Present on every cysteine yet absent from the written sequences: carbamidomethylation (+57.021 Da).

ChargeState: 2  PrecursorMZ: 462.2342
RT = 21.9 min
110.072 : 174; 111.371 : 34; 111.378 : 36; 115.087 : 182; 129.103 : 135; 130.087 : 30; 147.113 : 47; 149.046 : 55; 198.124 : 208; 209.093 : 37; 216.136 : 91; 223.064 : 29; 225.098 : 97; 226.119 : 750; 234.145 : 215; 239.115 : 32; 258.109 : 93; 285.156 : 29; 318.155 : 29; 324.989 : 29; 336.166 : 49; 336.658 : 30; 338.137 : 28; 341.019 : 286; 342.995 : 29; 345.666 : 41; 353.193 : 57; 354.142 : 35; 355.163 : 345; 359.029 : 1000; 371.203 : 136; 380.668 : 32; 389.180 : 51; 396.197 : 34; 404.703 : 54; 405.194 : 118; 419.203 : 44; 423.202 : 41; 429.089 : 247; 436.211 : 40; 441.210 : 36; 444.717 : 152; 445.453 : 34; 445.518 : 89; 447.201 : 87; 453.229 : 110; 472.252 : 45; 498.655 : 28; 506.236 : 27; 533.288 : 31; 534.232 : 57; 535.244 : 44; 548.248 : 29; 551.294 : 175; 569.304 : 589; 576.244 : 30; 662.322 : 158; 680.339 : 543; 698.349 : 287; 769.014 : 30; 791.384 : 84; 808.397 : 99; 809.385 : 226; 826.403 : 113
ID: PQEPTHSK
Assignment confidence: confident, 99%
Other possibilities: nothing close
Monoisotopic mass: 922.4508 Da
Precursor error: +3.2 ppm
Share of listed intensity explained: 63%
Source protein: Fc receptor-like protein 3 (FCRL3, Q96P31)
Measured neutral mass: 922.454 Da
Peak identities: 110.072 (imm(H)) | 129.103 (y1-H2O) | 130.087 (y1-NH3) | 147.113 (y1) | 198.124 (a2) | 209.093 (b2-NH3) | 216.136 (y2-H2O) | 225.098 (int. HS) | 226.119 (b2) | 234.145 (y2) | 239.115 (int. TH) | 258.109 (int. QE) | 285.156 (y5++) | 318.155 (int. PTH-H2O) | 336.166 (int. PTH) | 336.658 (b6-H2O++) | 338.137 (b3-NH3) | 345.666 (b6++) | 353.193 (y3-H2O) | 355.163 (b3) | 371.203 (y3) | 380.668 (b7-NH3++) | 389.180 (b7++) | 404.703 (y7-H2O++) | 405.194 (y7-NH3++) | 423.202 (int. PTHS) | 453.229 (precursor-H2O++) | 472.252 (y4) | 551.294 (y5-H2O) | 569.304 (y5) | 680.339 (y6-H2O) | 698.349 (y6) | 808.397 (y7-H2O) | 809.385 (y7-NH3) | 826.403 (y7)

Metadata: Sample from Homo sapiens. Peptide fragmentation: HCD.